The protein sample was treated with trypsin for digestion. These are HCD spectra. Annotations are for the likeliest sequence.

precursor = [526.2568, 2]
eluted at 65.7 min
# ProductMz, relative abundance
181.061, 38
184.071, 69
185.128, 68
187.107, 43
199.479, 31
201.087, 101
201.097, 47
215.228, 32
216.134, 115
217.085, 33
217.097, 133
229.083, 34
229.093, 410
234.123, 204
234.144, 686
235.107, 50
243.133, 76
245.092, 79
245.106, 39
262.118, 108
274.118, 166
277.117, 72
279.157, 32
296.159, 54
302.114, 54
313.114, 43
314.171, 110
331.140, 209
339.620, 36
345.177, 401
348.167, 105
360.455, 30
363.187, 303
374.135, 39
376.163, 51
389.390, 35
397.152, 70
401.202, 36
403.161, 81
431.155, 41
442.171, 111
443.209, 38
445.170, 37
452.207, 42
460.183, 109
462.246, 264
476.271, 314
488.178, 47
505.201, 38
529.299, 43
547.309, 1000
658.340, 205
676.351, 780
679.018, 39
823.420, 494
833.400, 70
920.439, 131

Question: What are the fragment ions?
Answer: 234.144 = y2; 363.187 = y3; 476.271 = y4; 547.309 = y5; 676.351 = y6; 823.420 = y7; 229.093 = b3; 376.163 = b4; 505.201 = b5; 216.134 = y2-H2O; 345.177 = y3-H2O; 529.299 = y5-H2O; 658.340 = y6-H2O; 920.439 = y8-NH3; 488.178 = b5-NH3; 201.097 = a3; 348.167 = a4; 185.128 = int AL; 201.087 = int EA; 234.123 = int NF-CO; 243.133 = int LE; 262.118 = int NF; 277.117 = int FE; 296.159 = int EAL-H2O; 314.171 = int EAL; 401.202 = int ALES

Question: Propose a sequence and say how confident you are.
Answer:
1. GGNFEALESK (99%)

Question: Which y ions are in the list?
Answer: y2, y3, y4, y5, y6 and y7.

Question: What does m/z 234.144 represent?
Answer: What appears at m/z 234.144 is y2, namely the last 2 residues (SK), charge 1+.